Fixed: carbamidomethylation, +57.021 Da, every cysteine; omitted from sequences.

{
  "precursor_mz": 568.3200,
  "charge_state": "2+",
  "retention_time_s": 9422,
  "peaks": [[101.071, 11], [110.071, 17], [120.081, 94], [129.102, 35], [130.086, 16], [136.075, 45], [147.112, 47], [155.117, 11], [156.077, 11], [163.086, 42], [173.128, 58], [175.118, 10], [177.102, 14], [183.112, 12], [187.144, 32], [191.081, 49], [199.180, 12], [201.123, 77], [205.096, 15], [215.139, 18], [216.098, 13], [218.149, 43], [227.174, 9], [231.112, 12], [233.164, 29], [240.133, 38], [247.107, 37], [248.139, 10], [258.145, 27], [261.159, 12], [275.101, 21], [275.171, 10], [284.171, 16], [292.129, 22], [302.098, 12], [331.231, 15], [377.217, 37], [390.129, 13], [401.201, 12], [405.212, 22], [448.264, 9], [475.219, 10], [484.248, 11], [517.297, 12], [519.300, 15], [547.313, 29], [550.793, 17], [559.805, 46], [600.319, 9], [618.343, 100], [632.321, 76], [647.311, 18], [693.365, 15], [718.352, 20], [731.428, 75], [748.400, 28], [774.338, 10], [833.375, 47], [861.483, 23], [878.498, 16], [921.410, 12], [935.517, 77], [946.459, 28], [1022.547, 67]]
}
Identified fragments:
y_1 +K	147.112
y_2 +A	218.149
y_3 +L	331.231
y_6 +ASE	618.343
y_7 +I	731.428
y_8 +F	878.498
y_9 +G	935.517
y_10 +S	1022.547
b_2 +LS	201.123
b_3 +G	258.145
b_4 +F	405.212
y_1-H2O	129.102
y_1-NH3	130.086
b_2-H2O	183.112
b_3-H2O	240.133
a_2	173.128
a_4	377.217
precursor-NH3++	559.805
internal GF-CO	177.102
internal GF	205.096
internal FI-CO	233.164
internal FI	261.159
internal SGF	292.129
internal IASE	401.201
imm. F	120.081
Best candidate: LSGFIASELAK, probability 99%
Elemental formula: C52H86N12O16; Calculated mass: 1134.6285 Da; Mass error: -2.7 ppm; Matched intensity: 56%; Protein match: Microtubule-actin cross-linking factor 1, isoforms 6/7 (MACF1, O94854); Taxon: Homo sapiens; Order not fixed by the main ion series: A6-E8

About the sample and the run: The origin of the sample is Homo sapiens. The sample: material: cell line; strain: 59M. Digestion of the proteins employed trypsin. Fragmentation type: HCD.